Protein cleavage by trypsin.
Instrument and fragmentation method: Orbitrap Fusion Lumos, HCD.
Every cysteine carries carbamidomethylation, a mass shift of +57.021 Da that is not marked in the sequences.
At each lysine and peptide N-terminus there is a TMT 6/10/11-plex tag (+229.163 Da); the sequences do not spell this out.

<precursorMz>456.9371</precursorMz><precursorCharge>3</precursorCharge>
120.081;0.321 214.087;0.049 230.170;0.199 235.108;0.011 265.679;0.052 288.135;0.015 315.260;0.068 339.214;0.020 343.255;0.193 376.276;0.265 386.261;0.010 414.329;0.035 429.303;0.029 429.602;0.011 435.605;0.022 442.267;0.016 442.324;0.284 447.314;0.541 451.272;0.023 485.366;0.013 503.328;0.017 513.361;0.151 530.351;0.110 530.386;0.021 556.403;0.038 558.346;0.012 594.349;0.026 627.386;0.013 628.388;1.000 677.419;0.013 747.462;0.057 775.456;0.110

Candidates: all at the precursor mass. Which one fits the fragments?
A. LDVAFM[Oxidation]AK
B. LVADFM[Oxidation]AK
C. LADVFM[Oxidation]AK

Answer: B
b and y ion matches: 6 for A, 8 for B and 6 for C.

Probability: 99%
Peak labels: y1 = 376.28, y2 = 447.31, y3 = 594.35, b1 = 343.26, b2 = 442.32, b3 = 513.36, b4 = 628.39, b5 = 775.46, y2-18 = 429.30, y3-64 = 530.35, y4-64 = 677.42, a1 = 315.26, a2 = 414.33, a3 = 485.37, a5 = 747.46, parent-64^3 = 435.61, immonium F = 120.08, tag ion = 230.17